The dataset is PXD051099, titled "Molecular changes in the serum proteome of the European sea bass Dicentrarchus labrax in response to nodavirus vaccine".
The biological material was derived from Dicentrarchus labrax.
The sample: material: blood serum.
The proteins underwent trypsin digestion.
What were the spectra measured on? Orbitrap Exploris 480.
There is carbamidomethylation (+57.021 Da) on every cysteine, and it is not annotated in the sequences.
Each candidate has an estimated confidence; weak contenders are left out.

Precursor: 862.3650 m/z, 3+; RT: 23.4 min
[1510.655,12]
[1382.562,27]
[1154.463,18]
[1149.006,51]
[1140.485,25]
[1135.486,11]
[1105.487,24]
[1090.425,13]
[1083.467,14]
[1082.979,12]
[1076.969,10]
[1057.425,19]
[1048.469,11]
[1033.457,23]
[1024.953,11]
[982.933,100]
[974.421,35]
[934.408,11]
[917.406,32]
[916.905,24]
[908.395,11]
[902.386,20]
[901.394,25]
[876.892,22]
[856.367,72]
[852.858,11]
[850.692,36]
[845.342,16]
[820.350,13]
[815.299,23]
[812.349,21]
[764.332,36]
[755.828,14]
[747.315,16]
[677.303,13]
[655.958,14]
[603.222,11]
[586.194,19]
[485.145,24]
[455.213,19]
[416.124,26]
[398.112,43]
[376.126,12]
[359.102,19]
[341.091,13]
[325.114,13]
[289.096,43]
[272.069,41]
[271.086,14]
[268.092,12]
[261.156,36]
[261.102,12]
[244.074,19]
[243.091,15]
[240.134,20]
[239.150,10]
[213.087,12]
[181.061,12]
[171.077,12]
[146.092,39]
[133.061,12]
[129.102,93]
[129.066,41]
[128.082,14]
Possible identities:
1. QCSGSTPDLEKSCSFHSCQQKN: 99%
PTMs: only the fixed ones | Calculated monoisotopic mass: 2584.0741 Da | Backbone bonds with an ion: 17 of 21 | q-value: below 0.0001 | Observed mass: 2584.073 Da | Residues the ladder does not order: Q1-C2, S12-C13, C18-Q20
Ions assigned:
y(1)	133.061
y(2)	261.156
y(5)	677.303
y(6)	764.332
y(7)	901.394
y(8)	1048.469
y(9)	1135.486
y(11)	1382.562
y(12)	1510.655
y(12)^2	755.828
y(13)^2	820.350
y(14)^2	876.892
y(15)^2	934.408
y(16)^2	982.933
y(17)^2	1033.457
y(18)^2	1076.969
y(19)^2	1105.487
y(20)^2	1149.006
b(2)	289.096
b(3)	376.126
y(6)-17	747.315
y(16)-17^2	974.421
y(17)-17^2	1024.953
y(20)-17^2	1140.485
b(2)-18	271.086
b(2)-17	272.069
b(3)-17	359.102
b(4)-17	416.124
b(6)-18	603.222
b(8)-18	815.299
b(10)-18	1057.425
b(19)-17^2	1090.425
b(20)-17^2	1154.463
a(2)	261.102
p-18^3	856.367
int. PD	213.087
int. PDLE	455.213